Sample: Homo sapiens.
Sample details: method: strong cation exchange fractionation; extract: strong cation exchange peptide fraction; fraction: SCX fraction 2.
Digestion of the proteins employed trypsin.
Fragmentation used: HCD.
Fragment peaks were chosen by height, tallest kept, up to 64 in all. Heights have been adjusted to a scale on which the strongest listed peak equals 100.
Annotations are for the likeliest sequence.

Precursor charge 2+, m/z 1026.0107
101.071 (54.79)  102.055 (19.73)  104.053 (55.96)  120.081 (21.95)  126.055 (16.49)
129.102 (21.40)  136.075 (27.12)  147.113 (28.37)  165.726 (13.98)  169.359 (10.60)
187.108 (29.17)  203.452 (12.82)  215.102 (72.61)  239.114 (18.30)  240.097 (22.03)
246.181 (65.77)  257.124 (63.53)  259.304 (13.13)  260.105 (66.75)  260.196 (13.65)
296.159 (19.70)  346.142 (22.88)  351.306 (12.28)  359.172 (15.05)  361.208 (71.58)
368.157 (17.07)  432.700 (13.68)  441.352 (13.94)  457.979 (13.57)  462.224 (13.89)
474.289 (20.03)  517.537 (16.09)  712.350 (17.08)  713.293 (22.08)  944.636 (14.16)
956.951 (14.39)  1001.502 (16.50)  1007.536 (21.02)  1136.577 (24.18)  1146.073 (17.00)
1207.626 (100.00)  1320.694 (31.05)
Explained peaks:
147.11	y1 +K
246.18	y2 +V
361.21	y3 +D
474.29	y4 +L
1007.54	y8
1136.58	y9 +E
1207.63	y10 +A
1320.69	y11 +L
215.10	b2 +DV
346.14	b3 +M
129.10	y1-H2O
713.29	b6-NH3
187.11	a2
257.12	internal QQ
260.11	internal MQ
359.17	internal VMQ
101.07	imm(Q)
102.06	imm(E)
104.05	imm(M)
136.08	imm(Y)
Peptide candidates:
1. DVMQQQLAEYQELLDVK selected as M+1 0.85
Modifications: none
Monoisotopic mass: 2049.0089 Da
Intensity explained: 71%
Cleavages seen: 10 of 16
Precursor neutral mass: 2050.007 Da (M+1 peak)
Residues whose order the peaks leave open: D1-V2, Y10-L13